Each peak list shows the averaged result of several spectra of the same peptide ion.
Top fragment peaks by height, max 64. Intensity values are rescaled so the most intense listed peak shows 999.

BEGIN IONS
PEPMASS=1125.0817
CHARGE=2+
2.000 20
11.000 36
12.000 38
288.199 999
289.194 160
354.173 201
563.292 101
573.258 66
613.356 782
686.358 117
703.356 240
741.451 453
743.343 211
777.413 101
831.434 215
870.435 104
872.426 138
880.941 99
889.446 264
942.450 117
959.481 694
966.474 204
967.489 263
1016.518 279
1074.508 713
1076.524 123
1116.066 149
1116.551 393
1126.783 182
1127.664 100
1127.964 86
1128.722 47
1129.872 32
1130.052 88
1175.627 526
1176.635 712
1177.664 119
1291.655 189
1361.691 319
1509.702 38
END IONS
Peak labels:
288.20 y2 +LR
613.36 y5 +PLD
741.45 y6 +K
1175.63 y10
1361.69 y12 +AN(+0.98)
880.94 y16++
966.47 y18++ +GN
959.48 b10
1074.51 b11 +N(+0.98)
872.43 y16-NH3++
573.26 b6-NH3
870.44 b9-H2O
942.45 b10-NH3
1116.07 prec-H2O++
1116.55 prec-NH3++
1176.64 y10 isotope
Leading candidate: AFVGNTIGQAN(+0.98)GVYDKPLDLR
Estimated probability: 0.90
Elemental formula: C100H157N27O32
Calculated mass: 2248.1488 Da

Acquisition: Sample organism: Zea mays. Peptides were fragmented with CID.